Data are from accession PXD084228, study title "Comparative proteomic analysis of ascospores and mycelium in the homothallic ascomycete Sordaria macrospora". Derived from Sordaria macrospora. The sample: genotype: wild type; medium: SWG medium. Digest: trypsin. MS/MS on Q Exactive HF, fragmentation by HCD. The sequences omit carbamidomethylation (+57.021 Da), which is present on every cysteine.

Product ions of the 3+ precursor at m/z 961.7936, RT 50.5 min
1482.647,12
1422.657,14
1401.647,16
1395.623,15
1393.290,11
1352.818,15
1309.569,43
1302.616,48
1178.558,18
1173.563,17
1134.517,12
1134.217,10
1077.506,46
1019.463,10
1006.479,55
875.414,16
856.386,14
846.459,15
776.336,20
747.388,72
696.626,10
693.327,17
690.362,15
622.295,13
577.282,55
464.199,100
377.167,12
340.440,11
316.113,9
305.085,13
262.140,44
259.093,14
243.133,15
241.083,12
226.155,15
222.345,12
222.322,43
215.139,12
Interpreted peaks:
262.140	y2
377.167	y3
464.199	y4
577.282	y5
690.362	y6
747.388	y7
846.459	y8
1006.479	y9
1077.506	y10
1178.558	y11
1395.623	y13
1482.647	y14
1173.563	b10
1302.616	b11
1019.463	b18++
226.155	internal PK
241.083	internal EE-H2O
259.093	internal EE
Sequence: AILNDPKYEEEVSGCTACVGLISDDK (0.99)
PTMs: only the fixed ones
Chemical formula: C121H195N31O46S2
Monoisotopic mass: 2882.3314 Da
Precursor mass error: +9.6 ppm
Share of listed intensity explained: 64%
Bond coverage: 14 of 25
Source protein: Protein phosphatase 2C homolog 2 (SMACR_06516, A0A8S8ZGC1)
Location: 112-137
Organism: Sordaria macrospora
Precursor neutral mass: 2882.359 Da
Residues whose order the peaks leave open: A1-E10, G14-C15, D25-K26